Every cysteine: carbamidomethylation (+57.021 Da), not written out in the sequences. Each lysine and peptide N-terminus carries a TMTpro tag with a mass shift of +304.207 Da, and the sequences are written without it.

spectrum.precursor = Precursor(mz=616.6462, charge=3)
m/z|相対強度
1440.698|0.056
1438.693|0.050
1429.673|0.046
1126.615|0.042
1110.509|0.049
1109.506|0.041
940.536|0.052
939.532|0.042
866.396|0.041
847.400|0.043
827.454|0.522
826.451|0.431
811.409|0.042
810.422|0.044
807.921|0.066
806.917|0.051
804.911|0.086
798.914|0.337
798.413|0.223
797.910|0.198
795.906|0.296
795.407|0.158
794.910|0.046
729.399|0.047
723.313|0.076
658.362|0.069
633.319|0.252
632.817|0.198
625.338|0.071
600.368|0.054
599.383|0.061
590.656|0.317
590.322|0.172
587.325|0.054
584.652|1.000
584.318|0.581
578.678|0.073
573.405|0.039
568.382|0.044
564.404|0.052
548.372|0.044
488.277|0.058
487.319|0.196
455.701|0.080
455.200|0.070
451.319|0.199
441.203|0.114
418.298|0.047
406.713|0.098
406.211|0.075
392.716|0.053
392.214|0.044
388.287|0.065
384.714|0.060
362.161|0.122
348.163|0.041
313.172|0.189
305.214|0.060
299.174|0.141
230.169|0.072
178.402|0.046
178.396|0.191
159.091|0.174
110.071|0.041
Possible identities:
1. GS[+79.9663]GHWLPAAGLAGNR - 99%
PTMs: phosphorylation on S2
Calculated mass: 1846.9164 Da
Cleavages seen: 6 of 14
From protein: Inactive tyrosine-protein kinase PRAG1 (PRAG1, Q86YV5)
Protein's organism: Homo sapiens
Observed mass: 1846.917 Da
Residues whose order the peaks leave open: G1-H4, G10-R15
Annotated peaks: 826.451 is y9; 313.172 is b4-H3PO4 2+; 159.091 is imm(W); 362.161 is b4 2+; 455.701 is b5 2+ isotope; 723.313 is b4; 406.211 is b5-H3PO4 2+; 625.338 is b4-H3PO4; 455.200 is b5 2+; 658.362 is y7; 305.214 is cleaved tag; 488.277 is b3-H3PO4; 587.325 is y6; 729.399 is y8; 811.409 is b5-H3PO4; 939.532 is y10; 110.071 is imm(H)

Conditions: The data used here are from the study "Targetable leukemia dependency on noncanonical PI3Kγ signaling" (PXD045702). The material is from Homo sapiens. The study examines the dependency of acute leukemia cells on noncanonical PI3Kγ signaling, including PAK1 as a substrate, and the effects of the PI3Kγ inhibitor eganelisib. These runs are two injections of one TMTpro-18plex multiplexed phosphopeptide-enriched sample, so the conditions are mixed within each run. Urea lysis, reduction/alkylation, LysC/trypsin digestion, TMTpro-18plex labelling, Fe-NTA phosphopeptide enrichment (mini-phos), StageTip desalting; nanoLC on Accucore C18 column, Orbitrap Fusion Lumos with FAIMSpro, high-resolution MS2. Sample conditions: extract: phosphopeptide enrichment (Fe-NTA). Proteins were cut into peptides with trypsin. Acquired on Orbitrap Fusion Lumos with HCD.